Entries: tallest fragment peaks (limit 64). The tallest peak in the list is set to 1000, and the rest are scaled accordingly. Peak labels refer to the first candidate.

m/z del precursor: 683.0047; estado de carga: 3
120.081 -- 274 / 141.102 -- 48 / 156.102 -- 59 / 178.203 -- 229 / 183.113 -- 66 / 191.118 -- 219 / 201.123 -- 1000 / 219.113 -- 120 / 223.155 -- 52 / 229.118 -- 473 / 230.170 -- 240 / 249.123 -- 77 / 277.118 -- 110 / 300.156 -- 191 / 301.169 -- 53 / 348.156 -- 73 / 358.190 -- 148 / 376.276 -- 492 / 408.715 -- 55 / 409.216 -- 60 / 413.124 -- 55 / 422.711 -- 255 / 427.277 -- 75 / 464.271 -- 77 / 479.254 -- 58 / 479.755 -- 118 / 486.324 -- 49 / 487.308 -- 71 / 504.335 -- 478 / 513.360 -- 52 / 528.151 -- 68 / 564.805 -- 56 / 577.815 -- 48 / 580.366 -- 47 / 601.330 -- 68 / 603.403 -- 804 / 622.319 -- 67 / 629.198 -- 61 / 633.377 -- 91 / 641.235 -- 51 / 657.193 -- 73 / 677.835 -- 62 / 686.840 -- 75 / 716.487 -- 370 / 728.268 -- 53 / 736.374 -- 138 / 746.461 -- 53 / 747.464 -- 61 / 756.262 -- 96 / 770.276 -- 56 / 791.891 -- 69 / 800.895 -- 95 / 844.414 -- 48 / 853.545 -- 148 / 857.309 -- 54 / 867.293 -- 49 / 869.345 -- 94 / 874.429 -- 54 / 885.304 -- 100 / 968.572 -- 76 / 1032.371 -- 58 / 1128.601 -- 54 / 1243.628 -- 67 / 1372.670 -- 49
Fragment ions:
376.276	y1 +K(+229.16)
504.335	y2 +Q
603.403	y3 +V
716.487	y4 +I
853.545	y5 +H
427.277	y5(2+)
968.572	y6 +D
1128.601	y7 +C(+57.02)
564.805	y7(2+)
1243.628	y8 +D
622.319	y8(2+)
1372.670	y9 +E
686.840	y9(2+)
736.374	y10(2+) +V
800.895	y11(2+) +E
874.429	y12(2+) +F
229.118	b2 +DI
300.156	b3 +A
486.324	y2-H2O
487.308	y2-NH3
677.835	y9-H2O(2+)
791.891	y11-H2O(2+)
201.123	a2
191.118	AF-CO internal
219.113	AF internal
249.123	FE-CO internal
277.118	FE internal
348.156	AFE internal
413.124	C(+57.02)DH internal
528.151	DC(+57.02)DH internal
120.081	immonium F
230.170	tag ion
Best candidate: DIAFEVEDC(+57.02)DHIVQK(+229.16), confident
Theoretical neutral mass: 2045.9931 Da
Intensity explained: 72%
Bond coverage: 13 of 14
Species: Mus musculus
Residues the ladder does not order: D1-I2

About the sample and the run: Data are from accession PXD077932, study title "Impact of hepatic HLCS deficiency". Species: Mus musculus. Recorded for this sample: run type: fraction series; material: liver; genotype: Hlcs floxed; time: 24 h fasted; tmt mix: eGFP-injected control and iCre-injected Hlcs liver knockout; fraction: 8. Proteins were subjected to digestion with trypsin. For these measurements the instrument was Orbitrap Fusion Lumos and fragmentation was done by HCD.